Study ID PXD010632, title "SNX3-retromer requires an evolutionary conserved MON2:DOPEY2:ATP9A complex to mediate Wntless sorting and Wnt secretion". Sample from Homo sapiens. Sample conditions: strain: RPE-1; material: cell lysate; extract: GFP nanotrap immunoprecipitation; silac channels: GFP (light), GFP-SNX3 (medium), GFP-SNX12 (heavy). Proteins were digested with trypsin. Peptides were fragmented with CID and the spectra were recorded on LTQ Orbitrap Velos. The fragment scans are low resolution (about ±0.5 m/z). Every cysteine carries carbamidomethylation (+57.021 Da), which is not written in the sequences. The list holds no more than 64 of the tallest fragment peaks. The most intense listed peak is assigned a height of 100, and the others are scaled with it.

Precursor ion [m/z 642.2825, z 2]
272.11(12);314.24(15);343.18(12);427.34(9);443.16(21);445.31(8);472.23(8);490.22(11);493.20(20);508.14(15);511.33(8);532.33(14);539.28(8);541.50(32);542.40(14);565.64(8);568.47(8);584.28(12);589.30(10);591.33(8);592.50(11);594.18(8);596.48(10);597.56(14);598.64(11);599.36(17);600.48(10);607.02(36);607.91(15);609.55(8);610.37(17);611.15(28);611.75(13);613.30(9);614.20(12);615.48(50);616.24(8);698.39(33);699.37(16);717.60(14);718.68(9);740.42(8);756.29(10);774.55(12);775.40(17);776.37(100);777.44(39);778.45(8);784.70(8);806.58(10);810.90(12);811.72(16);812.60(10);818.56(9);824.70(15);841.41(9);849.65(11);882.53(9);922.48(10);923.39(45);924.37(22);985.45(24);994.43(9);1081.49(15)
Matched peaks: 272.11 is b(3)-H2O, 314.24 is y(2), 343.18 is b(4)-H2O, 443.16 is y(3), 490.22 is b(5)-H2O, 508.14 is b(5), 541.50 is y(8)++, 776.37 is y(5), 777.44 is y(5) isotope, 841.41 is b(7), 923.39 is y(6), 924.37 is y(6) isotope, 994.43 is y(7), 1081.49 is y(8)
Proposed sequence: SDSAFFWEER[Label:13C(6)15N(4)]
Probability correct: 99%
PTMs: a heavy SILAC label on R10; Theoretical neutral mass: 1282.5494 Da; Bond coverage: 6 of 9; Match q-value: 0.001; Measured neutral mass: 1282.550 Da